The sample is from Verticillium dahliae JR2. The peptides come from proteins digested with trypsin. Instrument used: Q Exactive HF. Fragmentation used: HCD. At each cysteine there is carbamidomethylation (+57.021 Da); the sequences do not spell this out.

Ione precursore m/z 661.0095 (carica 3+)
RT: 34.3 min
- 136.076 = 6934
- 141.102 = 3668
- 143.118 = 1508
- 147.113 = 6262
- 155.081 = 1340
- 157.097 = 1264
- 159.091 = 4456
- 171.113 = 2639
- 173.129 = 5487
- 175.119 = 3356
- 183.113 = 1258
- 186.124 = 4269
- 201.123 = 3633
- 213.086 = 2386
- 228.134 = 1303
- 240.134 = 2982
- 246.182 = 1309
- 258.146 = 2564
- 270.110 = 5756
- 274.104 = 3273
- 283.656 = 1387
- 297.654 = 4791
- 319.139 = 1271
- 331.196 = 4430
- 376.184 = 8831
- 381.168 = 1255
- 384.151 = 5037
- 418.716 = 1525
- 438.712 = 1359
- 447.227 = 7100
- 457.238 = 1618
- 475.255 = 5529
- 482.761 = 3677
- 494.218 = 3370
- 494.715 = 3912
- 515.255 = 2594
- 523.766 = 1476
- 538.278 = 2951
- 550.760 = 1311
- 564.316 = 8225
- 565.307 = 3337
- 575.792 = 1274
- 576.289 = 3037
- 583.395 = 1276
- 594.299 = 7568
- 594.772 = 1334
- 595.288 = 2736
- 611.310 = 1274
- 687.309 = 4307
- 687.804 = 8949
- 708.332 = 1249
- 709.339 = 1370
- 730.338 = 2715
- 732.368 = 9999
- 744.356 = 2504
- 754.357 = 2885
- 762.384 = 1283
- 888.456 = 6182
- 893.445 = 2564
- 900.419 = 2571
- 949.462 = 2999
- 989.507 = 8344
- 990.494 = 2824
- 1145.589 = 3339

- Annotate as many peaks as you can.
  - y7, 732.368
- y4, 376.184
- y10, 989.507
- b6, 594.299
- b9(2+), 447.227
- y1, 147.113
- y9, 888.456
- y5, 475.255
- b6(2+), 297.654
- immonium W, 159.091
- y12, 1145.589
- b6-18, 576.289
- internal-GVT-18, 240.134
- b11-18(2+), 538.278
- internal-GVT, 258.146
- b9, 893.445
- b5, 457.238
- b8(2+), 418.716
- b9-17(2+), 438.712
- internal-GVA, 228.134
- b12(2+), 575.792
- b2-17, 183.113

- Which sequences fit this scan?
  KAEGAHLEGVTGVAWVGGDK
Chance of being right: 99%

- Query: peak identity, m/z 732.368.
  For m/z 732.368, the assignment is y7: the last 7 residues (AWVGGDK), charge 1+.